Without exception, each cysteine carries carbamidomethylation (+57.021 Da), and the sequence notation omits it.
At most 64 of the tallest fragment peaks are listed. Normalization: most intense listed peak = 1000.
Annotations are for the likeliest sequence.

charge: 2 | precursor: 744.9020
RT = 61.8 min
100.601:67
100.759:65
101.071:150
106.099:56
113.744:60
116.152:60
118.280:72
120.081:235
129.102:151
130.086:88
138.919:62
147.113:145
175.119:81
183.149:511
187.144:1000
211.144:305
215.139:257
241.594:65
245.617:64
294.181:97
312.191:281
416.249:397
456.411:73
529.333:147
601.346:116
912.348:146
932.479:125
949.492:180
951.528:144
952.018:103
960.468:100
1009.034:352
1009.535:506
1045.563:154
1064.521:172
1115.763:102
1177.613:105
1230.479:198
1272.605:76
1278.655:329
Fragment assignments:
147.113 → y1
416.249 → y4
529.333 → y5
949.492 → y9
1064.521 → y10
1177.613 → y11
1278.655 → y12
211.144 → b2
312.191 → b3
960.468 → b9
129.102 → y1-18
130.086 → y1-17
932.479 → y9-17
294.181 → b3-18
183.149 → a2
187.144 → int. LT-28
215.139 → int. LT
120.081 → imm F
Interpretation: PLTLDSFADLPTAK
Chance of being right: 0.99
Mods: none; Theoretical neutral mass: 1487.7872 Da; Mass error: +1.5 ppm; Share of listed intensity explained: 63%; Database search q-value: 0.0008; Organism: Mycobacterium tuberculosis; Observed mass: 1487.789 Da; Order not fixed by the main ion series: P1-L2, S6-D9, P11-A13

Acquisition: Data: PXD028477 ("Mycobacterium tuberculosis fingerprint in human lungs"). The study's record names Homo sapiens and Mycobacterium tuberculosis H37Rv. Sample conditions: material: exhaled breath condensate; extract: total protein, trypsin digest. The peptides come from proteins digested with trypsin. The peptides were measured on Q Exactive HF-X.